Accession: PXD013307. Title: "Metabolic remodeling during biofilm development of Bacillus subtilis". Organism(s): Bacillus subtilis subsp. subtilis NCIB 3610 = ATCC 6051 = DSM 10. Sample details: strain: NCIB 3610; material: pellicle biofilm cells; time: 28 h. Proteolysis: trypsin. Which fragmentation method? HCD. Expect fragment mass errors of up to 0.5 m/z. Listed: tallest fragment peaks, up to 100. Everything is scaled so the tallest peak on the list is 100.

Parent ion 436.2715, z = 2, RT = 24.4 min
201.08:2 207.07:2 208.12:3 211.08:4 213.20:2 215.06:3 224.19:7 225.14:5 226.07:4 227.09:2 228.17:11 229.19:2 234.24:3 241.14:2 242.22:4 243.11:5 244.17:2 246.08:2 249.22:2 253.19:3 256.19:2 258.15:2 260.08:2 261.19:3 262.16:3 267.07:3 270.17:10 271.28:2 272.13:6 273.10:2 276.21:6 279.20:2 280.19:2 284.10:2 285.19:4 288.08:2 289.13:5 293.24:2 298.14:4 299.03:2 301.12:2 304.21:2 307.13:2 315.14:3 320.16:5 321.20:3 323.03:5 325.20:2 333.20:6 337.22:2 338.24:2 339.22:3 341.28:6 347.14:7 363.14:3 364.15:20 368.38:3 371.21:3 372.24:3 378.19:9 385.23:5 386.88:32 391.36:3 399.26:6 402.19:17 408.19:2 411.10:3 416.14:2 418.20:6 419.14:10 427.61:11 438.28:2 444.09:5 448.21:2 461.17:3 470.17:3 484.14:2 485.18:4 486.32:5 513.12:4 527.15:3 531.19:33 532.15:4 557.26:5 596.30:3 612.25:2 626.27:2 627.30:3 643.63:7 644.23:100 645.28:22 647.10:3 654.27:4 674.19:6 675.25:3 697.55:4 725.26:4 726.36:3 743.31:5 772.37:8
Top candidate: VKLELNR
Probability: 0.99
Precursor error: -0.3 ppm
Share of listed intensity explained: 44%
Measured neutral mass: 870.528 Da
Order not shown by the fragments: N6-R7
Labelled peaks: b_2-17 = 211.08; b_2 = 228.17; y_2 = 289.13; b_3 = 341.28; y_6-18^2+ or y_6-17^2+ = 378.19; y_6^2+ = 386.88; y_3 = 402.19; b_4 = 470.17; y_4 = 531.19; y_4 iso1 = 532.15; y_5-18 = 626.27; y_5 = 644.23; y_5 iso1 = 645.28; y_6 = 772.37